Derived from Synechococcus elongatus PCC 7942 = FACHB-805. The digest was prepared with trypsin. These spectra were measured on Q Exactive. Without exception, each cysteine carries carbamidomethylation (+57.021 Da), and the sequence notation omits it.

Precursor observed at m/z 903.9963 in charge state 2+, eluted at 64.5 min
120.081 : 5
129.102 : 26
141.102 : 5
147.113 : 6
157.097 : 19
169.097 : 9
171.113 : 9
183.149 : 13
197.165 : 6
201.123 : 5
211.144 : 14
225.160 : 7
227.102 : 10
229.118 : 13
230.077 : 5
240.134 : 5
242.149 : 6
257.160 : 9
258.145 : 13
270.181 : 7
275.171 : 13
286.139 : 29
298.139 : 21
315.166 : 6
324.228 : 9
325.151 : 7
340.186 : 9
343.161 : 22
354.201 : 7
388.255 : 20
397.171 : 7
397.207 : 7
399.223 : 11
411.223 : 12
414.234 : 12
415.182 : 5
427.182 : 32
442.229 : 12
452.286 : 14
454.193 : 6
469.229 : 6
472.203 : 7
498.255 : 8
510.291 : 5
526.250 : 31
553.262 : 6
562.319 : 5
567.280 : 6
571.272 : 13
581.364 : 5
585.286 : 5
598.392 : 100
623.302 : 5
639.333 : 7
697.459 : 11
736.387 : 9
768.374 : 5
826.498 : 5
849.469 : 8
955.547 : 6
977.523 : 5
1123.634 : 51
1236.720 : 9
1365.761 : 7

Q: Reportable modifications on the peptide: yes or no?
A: Modifications to report: none.

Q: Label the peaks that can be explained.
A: 129.10 [y1-H2O], 141.10 [int. PA-CO], 147.11 [y1], 157.10 [int. GV], 169.10 [int. PA], 171.11 [int. LG], 183.15 [int. LP-CO], 201.12 [int. DL-CO], 211.14 [int. LP], 229.12 [int. DL], 242.15 [int. LQ], 257.16 [y2-H2O], 258.15 [a3], 270.18 [int. LGV], 275.17 [y2], 286.14 [b3], 298.14 [int. PAE], 315.17 [a4], 324.23 [int. PIL], 325.15 [b4-H2O], 340.19 [int. ELP], 343.16 [b4], 388.26 [y3], 399.22 [int. LGVE], 411.22 [int. ELPA], 414.23 [a5], 427.18 [int. PAEE], 442.23 [b5], 452.29 [int. PILQ], 526.25 [int. PAEEV], 553.26 [b6-H2O], 562.32 [y10++], 571.27 [b6], 581.36 [y5-NH3], 598.39 [y5], 623.30 [int. PAEEVP], 697.46 [y6], 826.50 [y7], 955.55 [y8], 1123.63 [y10], 1236.72 [y11], 1365.76 [y12]

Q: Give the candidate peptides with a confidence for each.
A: GDLGVELPAEEVPILQK, 99%

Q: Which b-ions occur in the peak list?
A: b3, b4, b5 and b6.

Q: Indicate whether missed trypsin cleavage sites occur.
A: Zero missed sites.